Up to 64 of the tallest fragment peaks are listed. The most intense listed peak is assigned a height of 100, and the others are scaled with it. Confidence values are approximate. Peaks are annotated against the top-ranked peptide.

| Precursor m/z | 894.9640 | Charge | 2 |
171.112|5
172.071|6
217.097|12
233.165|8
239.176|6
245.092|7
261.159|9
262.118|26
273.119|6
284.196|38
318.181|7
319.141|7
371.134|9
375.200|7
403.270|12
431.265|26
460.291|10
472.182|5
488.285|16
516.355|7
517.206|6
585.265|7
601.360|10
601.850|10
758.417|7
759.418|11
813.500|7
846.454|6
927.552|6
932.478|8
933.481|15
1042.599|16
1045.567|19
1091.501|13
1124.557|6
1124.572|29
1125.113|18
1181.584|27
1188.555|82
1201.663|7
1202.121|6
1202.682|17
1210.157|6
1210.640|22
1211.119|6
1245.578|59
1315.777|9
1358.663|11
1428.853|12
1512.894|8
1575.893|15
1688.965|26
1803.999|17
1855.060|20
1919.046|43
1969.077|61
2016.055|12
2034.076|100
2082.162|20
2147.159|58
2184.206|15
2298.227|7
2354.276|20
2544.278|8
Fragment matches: 171.112 (b2), 284.196 (b3), 318.181 (int(FLG)), 403.270 (a4), 431.265 (b4), 1091.501 (y11), 1124.557 (y12-64), 1181.584 (y13-64), 1188.555 (y12), 1245.578 (y13), 1358.663 (y14)
Proposed peptides: {"GIIFLGPPAS[Formyl]SM[Oxidation]AALGDK": 0.20, "GIIFLGPPASS[Formyl]M[Oxidation]AALGDK": 0.20}

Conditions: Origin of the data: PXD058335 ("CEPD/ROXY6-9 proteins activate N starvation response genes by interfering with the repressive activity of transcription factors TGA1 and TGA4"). The sample comes from Arabidopsis thaliana. Sample conditions: strain: Col-0; material: root; treatment: biotin 150 µM, 1 h; extract: streptavidin pull-down of biotinylated proteins. Enzyme used for proteolysis: trypsin. Measurements were performed with Q Exactive HF as the instrument. Processing: isotope clusters collapsed and converted to charge 1; other peaks left as measured.